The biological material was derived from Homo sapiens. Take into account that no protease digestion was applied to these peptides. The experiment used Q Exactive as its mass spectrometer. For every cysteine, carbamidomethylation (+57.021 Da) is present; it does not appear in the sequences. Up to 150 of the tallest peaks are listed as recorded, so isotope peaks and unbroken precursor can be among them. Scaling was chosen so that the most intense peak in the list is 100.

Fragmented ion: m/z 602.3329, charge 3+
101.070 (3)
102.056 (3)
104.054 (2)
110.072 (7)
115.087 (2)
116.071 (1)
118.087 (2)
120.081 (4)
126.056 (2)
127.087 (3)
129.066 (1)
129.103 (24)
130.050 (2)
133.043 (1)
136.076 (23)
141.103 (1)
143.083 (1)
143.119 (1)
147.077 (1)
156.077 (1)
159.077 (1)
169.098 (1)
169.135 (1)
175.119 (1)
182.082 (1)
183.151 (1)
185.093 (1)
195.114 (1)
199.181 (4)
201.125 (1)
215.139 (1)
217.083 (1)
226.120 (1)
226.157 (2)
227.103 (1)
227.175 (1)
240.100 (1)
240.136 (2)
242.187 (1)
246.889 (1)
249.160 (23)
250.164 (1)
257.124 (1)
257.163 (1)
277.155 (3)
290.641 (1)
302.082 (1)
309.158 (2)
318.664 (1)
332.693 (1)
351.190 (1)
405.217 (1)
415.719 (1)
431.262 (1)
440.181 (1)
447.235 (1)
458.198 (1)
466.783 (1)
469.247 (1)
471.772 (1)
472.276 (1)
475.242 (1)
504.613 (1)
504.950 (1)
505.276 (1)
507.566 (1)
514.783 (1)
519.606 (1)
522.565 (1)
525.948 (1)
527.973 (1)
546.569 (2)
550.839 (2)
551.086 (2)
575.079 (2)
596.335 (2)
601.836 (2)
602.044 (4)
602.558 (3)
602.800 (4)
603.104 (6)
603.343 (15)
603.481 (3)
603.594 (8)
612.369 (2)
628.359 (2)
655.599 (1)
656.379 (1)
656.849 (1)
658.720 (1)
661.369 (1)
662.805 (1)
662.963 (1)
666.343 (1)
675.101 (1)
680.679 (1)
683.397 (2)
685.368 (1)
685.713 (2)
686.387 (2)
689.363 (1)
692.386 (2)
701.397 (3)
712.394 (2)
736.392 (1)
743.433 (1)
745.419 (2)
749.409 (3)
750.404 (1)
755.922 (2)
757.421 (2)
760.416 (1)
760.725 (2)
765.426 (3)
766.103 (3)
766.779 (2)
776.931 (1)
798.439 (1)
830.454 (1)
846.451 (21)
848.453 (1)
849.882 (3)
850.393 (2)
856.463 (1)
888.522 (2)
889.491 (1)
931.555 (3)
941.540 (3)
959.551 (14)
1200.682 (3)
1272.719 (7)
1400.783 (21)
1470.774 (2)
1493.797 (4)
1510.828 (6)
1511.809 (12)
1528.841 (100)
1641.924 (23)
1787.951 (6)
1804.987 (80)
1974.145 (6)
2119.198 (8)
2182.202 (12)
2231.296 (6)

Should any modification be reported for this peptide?
Nope.

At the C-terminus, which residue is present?
Valine (V)

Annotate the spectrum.
118.09 [y1]; 749.41 [y7]; 846.45 [y8]; 1272.72 [y12]; 1400.78 [y13]; 1528.84 [y14]; 1641.92 [y15]; 277.16 [b2]; 405.22 [b3]; 760.42 [b6]; 888.52 [b7]; 959.55 [b8]; 514.78 [y10-NH3++]; 628.36 [y12-NH3++]; 692.39 [y13-NH3++]; 1510.83 [y14-H2O]; 1511.81 [y14-NH3]; 755.92 [y14-H2O++]; 941.54 [b8-H2O]; 471.77 [b8-NH3++]; 1470.77 [b13-NH3]; 249.16 [a2]; 931.56 [a8]; 596.34 [precursor-H2O+++]; 1804.99 [precursor]; 141.10 [internal AP-CO]; 169.10 [internal AP]; 185.09 [internal PS]; 201.13 [internal SI]; 257.12 [internal QQ]; 101.07 [Q immonium]; 104.05 [M immonium]; 136.08 [Y immonium]; 250.16 [a2 iso1]

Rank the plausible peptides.
YIQQARKAPSGRMSIV
How sure: confident

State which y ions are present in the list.
y1, y7, y8, y12, y13, y14 and y15.

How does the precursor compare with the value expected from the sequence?
The mass error is -0.5 ppm, as the calculated m/z is 602.3332.